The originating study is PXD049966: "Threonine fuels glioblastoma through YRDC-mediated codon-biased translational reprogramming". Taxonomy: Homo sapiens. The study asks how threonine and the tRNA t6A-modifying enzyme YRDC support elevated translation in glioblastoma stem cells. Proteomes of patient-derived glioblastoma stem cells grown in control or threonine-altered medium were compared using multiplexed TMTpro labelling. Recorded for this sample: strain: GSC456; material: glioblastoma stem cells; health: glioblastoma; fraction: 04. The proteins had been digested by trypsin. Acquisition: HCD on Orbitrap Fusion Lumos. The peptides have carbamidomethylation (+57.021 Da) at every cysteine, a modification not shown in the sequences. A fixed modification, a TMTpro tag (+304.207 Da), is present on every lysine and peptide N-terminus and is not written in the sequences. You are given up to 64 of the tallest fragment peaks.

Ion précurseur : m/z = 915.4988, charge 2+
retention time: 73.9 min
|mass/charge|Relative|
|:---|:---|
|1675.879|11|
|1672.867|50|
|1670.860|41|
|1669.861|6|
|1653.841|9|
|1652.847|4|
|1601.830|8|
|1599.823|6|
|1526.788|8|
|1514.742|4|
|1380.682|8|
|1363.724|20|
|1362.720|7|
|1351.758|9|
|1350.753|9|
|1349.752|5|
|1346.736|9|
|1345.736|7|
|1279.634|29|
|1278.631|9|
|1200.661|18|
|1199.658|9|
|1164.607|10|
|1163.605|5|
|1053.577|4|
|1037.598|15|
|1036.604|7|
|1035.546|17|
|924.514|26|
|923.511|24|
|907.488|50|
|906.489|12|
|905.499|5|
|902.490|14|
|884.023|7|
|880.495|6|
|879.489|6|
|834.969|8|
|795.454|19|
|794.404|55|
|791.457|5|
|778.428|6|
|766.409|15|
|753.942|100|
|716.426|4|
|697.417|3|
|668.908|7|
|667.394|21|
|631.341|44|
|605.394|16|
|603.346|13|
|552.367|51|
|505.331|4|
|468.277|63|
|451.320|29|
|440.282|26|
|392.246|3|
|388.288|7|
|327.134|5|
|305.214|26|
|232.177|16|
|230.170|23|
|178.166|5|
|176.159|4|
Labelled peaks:
ion	m/z
y1 +K	451.320
y2 +T	552.367
y3 +D	667.394
y4 +Q	795.454
y5 +Q	923.511
y6 +I	1036.604
y7 +Y	1199.658
y8 +Y	1362.720
b1 +Y	468.277
b2 +Y	631.341
b3 +Y	794.404
b4 +I	907.488
b5 +Q	1035.546
b6 +Q	1163.605
b7 +D	1278.631
y4-NH3	778.428
y5-H2O	905.499
a1	440.282
a2	603.346
a3	766.409
a4	879.489
p-H2O++	906.489
internal-YY	327.134
intact tag	305.214
a4 iso1	880.495
y5 iso1	924.514
Sequences that fit:
1. YYYIQQDTK | 99%
Precursor mass error: -1.4 ppm; Explained intensity: 52%; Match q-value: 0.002; Cleavage: one end was not made by the enzyme; Order taken from the database: none